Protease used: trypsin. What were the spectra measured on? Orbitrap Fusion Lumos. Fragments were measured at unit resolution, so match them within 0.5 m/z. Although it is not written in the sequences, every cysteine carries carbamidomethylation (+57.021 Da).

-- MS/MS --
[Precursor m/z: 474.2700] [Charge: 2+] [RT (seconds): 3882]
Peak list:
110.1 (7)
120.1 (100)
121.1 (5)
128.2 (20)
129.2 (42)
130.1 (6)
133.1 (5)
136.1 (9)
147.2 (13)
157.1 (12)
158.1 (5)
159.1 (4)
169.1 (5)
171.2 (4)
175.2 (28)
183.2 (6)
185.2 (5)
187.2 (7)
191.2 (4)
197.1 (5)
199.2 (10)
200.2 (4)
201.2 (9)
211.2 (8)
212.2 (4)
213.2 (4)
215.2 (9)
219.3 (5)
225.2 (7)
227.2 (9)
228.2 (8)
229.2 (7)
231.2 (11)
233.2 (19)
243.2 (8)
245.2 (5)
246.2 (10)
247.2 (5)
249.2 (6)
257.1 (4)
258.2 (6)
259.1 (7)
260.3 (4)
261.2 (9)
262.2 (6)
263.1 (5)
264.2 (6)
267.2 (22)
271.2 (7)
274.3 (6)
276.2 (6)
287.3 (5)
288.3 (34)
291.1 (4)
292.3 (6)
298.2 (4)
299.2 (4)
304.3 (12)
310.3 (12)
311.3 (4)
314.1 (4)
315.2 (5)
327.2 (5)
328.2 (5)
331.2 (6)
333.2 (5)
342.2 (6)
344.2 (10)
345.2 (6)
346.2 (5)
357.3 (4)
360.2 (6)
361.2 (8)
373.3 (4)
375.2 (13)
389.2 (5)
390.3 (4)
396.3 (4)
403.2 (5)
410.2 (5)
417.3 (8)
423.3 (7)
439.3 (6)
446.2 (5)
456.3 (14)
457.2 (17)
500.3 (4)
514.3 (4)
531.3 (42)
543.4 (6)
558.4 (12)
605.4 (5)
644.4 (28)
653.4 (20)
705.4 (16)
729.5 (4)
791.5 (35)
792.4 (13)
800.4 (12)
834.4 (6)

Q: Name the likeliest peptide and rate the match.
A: GVFLNIER, very strong

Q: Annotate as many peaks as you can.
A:
| m/z | ion |
|---|---|
| 120.1 | immonium F |
| 531.3 | y4 |
| 129.2 | a2 |
| 791.5 | y6 |
| 644.4 | y5 or b6 |
| 175.2 | y1 |
| 792.4 | y6 isotope |
| 304.3 | y2 or b3 |
| 157.1 | b2 |
| 276.2 | a3 |

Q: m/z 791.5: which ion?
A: Peak m/z 791.5 -> y6: the last 6 residues (FLNIER), charge 1+.

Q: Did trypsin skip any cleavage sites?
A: None present.